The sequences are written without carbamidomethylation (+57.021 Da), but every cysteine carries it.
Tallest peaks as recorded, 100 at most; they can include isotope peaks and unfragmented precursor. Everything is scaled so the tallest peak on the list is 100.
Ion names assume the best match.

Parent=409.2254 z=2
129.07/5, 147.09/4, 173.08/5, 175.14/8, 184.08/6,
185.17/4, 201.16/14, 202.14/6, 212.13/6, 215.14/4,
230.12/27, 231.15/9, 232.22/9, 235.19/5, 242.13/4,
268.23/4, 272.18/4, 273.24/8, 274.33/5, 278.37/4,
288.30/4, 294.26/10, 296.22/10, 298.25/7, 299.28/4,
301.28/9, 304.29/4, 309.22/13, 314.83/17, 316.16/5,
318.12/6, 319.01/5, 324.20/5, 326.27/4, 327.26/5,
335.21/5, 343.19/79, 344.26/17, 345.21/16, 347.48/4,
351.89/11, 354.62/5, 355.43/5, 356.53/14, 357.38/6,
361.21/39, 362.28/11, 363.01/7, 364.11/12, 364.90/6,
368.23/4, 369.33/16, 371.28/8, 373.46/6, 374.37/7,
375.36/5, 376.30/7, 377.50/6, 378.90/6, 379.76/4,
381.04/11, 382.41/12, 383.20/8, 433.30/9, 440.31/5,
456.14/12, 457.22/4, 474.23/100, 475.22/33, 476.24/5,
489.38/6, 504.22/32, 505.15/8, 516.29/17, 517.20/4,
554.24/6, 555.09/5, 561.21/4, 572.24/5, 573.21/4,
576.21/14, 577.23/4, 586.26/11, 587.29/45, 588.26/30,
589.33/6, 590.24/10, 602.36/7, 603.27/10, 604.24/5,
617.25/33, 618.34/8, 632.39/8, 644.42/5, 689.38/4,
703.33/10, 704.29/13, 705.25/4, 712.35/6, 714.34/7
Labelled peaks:
129.07,y1-H2O
147.09,y1
212.13,b2-H2O
230.12,b2
343.19,b3
361.21,y3
362.28,y3 M+1
475.22,y4
476.24,y4 M+1
554.24,b5-H2O
572.24,b5
689.38,y6
Potential peptides:
1) QTLNDVK, 99%
Elemental formula: C34H60N10O13
Theoretical neutral mass: 816.4341 Da
Intensity explained: 21%
Bonds covered: 6 of 6
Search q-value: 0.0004
Species: Drosophila melanogaster
Neutral mass: 816.436 Da
Residues the ladder does not order: none

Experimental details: Species: Drosophila melanogaster. Sample conditions: material: whole larvae; genotype: act-Gal4, Gal80ts > UAS-RFP; treatment: RFP-Trap pull-down of RFP alone (control); time: 18 h transgene expression; extract: RFP-Trap immunoprecipitate. Enzyme: trypsin. Measured on LTQ Orbitrap Velos (CID). The fragment scans are low resolution (about ±0.5 m/z).